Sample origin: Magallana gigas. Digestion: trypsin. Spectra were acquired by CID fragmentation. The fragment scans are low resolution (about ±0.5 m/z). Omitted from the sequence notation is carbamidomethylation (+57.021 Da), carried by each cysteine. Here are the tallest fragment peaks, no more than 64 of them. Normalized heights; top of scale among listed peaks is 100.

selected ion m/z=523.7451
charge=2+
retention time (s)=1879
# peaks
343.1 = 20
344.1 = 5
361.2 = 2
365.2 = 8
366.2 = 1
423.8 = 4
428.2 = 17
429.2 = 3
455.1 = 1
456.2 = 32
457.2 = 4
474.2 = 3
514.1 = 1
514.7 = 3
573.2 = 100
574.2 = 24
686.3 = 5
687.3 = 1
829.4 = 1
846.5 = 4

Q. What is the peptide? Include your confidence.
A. EACIPEEAK - 0.99

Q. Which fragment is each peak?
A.
343.1,b3-H2O
361.2,b3
423.8,y7 2+
456.2,b4-H2O
457.2,b4-H2O isotope
474.2,b4
514.7,parent-H2O 2+
573.2,y5
574.2,y5 isotope
686.3,y6
687.3,y6 isotope
846.5,y7

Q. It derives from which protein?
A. Mammalian ependymin-related protein 1 (A0A8W8LRI1), residues 109 to 117; number of other genes with the same peptide: 3.

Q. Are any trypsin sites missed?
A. Zero.